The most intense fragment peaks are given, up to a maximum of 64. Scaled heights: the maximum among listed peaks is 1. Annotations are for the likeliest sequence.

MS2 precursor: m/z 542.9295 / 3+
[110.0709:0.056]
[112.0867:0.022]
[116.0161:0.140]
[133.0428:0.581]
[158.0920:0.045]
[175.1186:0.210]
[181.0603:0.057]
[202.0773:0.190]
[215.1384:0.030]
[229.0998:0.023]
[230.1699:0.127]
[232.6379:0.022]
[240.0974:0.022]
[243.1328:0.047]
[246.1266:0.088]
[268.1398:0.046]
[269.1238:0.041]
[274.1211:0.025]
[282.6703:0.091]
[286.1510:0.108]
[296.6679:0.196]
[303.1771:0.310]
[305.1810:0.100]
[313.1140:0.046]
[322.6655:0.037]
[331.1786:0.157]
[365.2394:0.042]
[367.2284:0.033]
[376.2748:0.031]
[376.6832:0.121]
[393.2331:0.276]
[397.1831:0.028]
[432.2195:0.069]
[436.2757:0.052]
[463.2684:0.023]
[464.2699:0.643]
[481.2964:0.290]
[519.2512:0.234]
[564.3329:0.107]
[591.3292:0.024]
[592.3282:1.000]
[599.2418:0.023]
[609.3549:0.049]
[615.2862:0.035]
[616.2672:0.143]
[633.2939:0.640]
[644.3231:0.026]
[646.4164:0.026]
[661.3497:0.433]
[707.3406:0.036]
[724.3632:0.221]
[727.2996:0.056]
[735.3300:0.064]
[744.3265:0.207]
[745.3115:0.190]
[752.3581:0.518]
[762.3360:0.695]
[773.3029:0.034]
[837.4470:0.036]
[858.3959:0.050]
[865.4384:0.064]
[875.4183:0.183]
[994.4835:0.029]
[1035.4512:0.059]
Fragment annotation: y1 +R at 175.12 | y2 +Q at 303.18 | y3 +E at 432.22 | y4 +S at 519.25 | y5 +N at 633.29 | y6 +E at 762.34 | y7 +L at 875.42 | y8 +C(+57.02) at 1035.45 | b1 +(+229.16)-Y at 393.23 | b2 +A at 464.27 | b3 +Q at 592.33 | b4 +C(+57.02) at 752.36 | b5 +L at 865.44 | b6 +E at 994.48 | y1-NH3 at 158.09 | y2-NH3 at 286.15 | y5-H2O at 615.29 | y5-NH3 at 616.27 | y6-H2O at 744.33 | y6-NH3 at 745.31 | y7-NH3 at 858.40 | b4-NH3 at 735.33 | a1 at 365.24 | a2 at 436.28 | a3 at 564.33 | a4 at 724.36 | a5 at 837.45 | internal LE-CO at 215.14 | internal LE at 243.13 | internal C(+57.02)L-CO at 246.13 | internal C(+57.02)L at 274.12 | R-NH3 immonium at 112.09 | C(cam) immonium at 133.04 | cleaved tag at 230.17
Ranked matches:
1. (+229.16)-YAQC(+57.02)LENSEQR (99%)
Calculated monoisotopic mass: 1625.7671 Da
Precursor error: -0.2 ppm
Bonds covered: 10 of 10
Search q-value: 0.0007
From protein: GNAT family N-acetyltransferase (EU348_21640, A0A411DTC1)

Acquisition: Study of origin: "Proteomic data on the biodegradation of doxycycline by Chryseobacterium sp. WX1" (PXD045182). The sample comes from Chryseobacterium sp. P567. Recorded for this sample: strain: WX1; material: cells; time: 24 h; medium: doxycycline degradation medium. Protein digestion was performed with trypsin. Setup: Orbitrap Exploris 480, HCD.